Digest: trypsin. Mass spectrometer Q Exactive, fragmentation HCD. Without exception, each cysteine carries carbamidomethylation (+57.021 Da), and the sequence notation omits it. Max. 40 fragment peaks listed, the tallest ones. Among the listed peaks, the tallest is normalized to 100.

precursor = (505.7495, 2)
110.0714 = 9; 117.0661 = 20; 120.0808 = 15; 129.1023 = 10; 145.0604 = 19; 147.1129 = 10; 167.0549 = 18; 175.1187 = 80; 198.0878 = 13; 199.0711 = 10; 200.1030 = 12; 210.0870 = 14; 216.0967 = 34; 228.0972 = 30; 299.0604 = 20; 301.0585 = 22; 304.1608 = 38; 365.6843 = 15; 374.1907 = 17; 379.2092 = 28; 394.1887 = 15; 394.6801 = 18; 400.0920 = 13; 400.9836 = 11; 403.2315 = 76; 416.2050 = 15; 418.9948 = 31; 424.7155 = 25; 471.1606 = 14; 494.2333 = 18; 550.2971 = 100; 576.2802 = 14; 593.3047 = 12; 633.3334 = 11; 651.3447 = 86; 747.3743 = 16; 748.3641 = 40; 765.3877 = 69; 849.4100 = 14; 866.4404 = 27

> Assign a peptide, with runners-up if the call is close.
GSTNTFVER - 99%

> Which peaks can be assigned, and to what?
117.0661 -> a2+, 120.0808 -> F immonium, 145.0604 -> b2+, 175.1187 -> y1+, 198.0878 -> TN-H2O internal, 216.0967 -> TN internal, 228.0972 -> b3-H2O+, 304.1608 -> y2+, 374.1907 -> y6-H2O++, 403.2315 -> y3+, 424.7155 -> y7-H2O++, 550.2971 -> y4+, 633.3334 -> y5-H2O+, 651.3447 -> y5+, 747.3743 -> y6-H2O+, 748.3641 -> y6-NH3+, 765.3877 -> y6+, 849.4100 -> y7-NH3+, 866.4404 -> y7+

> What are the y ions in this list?
y1, y2, y3, y4, y5, y6 and y7.

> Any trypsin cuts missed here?
There are none.

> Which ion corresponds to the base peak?
That's y4+ at m/z 550.2971, in other words the last 4 residues (FVER), charge 1+.

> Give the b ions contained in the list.
b2.